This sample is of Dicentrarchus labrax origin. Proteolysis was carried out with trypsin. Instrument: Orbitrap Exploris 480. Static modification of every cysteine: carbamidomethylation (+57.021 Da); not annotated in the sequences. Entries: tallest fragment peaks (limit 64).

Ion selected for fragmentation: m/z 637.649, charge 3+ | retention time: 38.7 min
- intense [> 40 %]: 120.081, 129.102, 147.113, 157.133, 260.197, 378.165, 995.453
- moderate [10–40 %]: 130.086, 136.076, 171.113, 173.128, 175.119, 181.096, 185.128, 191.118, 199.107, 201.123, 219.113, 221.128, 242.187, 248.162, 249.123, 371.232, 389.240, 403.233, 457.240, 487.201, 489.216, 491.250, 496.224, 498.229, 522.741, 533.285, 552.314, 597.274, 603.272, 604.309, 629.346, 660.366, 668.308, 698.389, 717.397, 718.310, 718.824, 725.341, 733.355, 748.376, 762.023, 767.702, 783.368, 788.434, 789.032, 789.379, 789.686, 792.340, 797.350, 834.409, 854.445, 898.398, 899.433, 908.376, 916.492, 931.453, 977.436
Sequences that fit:
1. FALKAEGAQPTEATAM[Oxidation]MK (about even)
2. FALKAEGAQPTEATAMM[Oxidation]K (about even)
Positional isomers that this scan does not fully resolve.
From protein: Vitellogenin domain-containing protein (pum2, A0A8C4GTF6); Residues: 985-1002; Organism: Dicentrarchus labrax; Precursor neutral mass: 1909.925 Da
Assigned peaks, taking the likeliest candidate:
  120.08 imm(F)
  129.10 y1-H2O
  130.09 y1-NH3
  147.11 y1
  191.12 a2
  219.11 b2
  496.22 y4
  498.23 y9^2+
  597.27 y5
  604.31 y6-CH4SO
  660.37 b6
  668.31 y6
  717.40 b7
  733.36 y7-CH4SO
  788.43 b8
  797.35 y7
  898.40 y8
  916.49 b9
  931.45 y9-CH4SO
  977.44 y9-H2O
  995.45 y9